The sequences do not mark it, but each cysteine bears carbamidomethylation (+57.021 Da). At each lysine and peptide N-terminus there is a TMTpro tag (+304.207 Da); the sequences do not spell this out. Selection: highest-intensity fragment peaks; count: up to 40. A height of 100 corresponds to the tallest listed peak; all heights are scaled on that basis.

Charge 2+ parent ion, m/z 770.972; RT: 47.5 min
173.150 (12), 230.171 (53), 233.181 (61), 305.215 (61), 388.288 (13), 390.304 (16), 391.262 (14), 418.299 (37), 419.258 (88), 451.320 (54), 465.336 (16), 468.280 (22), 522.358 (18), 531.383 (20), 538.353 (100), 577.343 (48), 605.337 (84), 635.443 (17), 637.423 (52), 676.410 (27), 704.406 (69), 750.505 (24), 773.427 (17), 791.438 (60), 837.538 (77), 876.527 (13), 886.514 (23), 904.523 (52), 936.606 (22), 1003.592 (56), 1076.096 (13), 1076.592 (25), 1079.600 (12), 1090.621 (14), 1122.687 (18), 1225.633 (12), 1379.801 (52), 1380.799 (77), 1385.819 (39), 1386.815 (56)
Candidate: NWVSLVSK (0.99)
Modified residues: only the fixed ones; Chemical formula: C59[13C]14H119N13[15N]4O18; Monoisotopic mass: 1539.9270 Da; Cleavages seen: 7 of 7; Protein: Pre-mRNA-splicing factor SPF27 (BCAS2, O75934); Specificity: one end was not made by the enzyme; Order not fixed by the main ion series: none
Annotation: y2 (538.35) | b1 (419.26) | b2 (605.34) | y5 (837.54) | b3 (704.41) | intact tag (305.22) | b4 (791.44) | b6 (1003.59) | y1 (451.32) | y3 (637.42) | b5 (904.52) | a2 (577.34) | a3 (676.41) | y4 (750.51) | b5-H2O (886.51) | y6 (936.61) | y7 (1122.69) | b4-H2O (773.43) | b7 (1090.62) | a1 (391.26) | a5 (876.53)

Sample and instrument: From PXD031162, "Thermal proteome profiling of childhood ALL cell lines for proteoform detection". The specimen is from Homo sapiens. Thermal proteome profiling of 20 childhood B cell precursor acute lymphoblastic leukemia cell lines was used to detect functional proteoform groups from peptide melting curves and to link proteoform thermal stability to drug sensitivity. Each TMTpro 16-plex set combines eight heating temperatures (41–63 °C) of two cell lines and was deeply fractionated by HiRIEF before LC-MS/MS. Conditions of this sample: material: cells; health: childhood B cell precursor acute lymphoblastic leukemia; extract: soluble protein after heat treatment; fraction: 56. The digestion used trypsin. Instrument: Q Exactive HF, HCD.